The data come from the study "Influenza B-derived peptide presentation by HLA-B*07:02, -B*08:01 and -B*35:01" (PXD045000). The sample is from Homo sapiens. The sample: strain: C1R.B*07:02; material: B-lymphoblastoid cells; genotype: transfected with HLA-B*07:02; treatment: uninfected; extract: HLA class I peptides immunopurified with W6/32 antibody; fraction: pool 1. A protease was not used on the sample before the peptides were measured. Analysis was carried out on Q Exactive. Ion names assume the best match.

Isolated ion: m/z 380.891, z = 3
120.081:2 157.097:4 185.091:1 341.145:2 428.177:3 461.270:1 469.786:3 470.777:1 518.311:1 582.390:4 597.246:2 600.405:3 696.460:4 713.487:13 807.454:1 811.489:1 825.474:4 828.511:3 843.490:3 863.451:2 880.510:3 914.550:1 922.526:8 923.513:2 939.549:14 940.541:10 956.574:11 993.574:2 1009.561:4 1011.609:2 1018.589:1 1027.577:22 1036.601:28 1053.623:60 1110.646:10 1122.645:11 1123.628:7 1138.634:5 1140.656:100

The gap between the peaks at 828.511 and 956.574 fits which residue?
Gap 128.063: glutamine (Q), residue mass 128.059.

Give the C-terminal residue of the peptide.
Leucine or isoleucine [L/I].

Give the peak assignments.
600.405  y_4
713.487  y_5
828.511  y_6
956.574  y_7
1053.623  y_8
185.091  b_2
428.177  b_4
1009.561  b_8
582.390  y_4-H2O
696.460  y_5-NH3
811.489  y_6-NH3
939.549  y_7-NH3
469.786  y_7-H2O(2+)
1036.601  y_8-NH3
518.311  y_8-H2O(2+)
157.097  a_2
1140.656  precursor
341.145  internal PQD

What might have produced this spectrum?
{"SPQDLRRRL": 0.99}

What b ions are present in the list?
b2, b4 and b8.

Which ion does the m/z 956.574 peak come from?
The peak at m/z 956.574 is assigned to y_7, which represents the last 7 residues (QDLRRRL), charge 1+.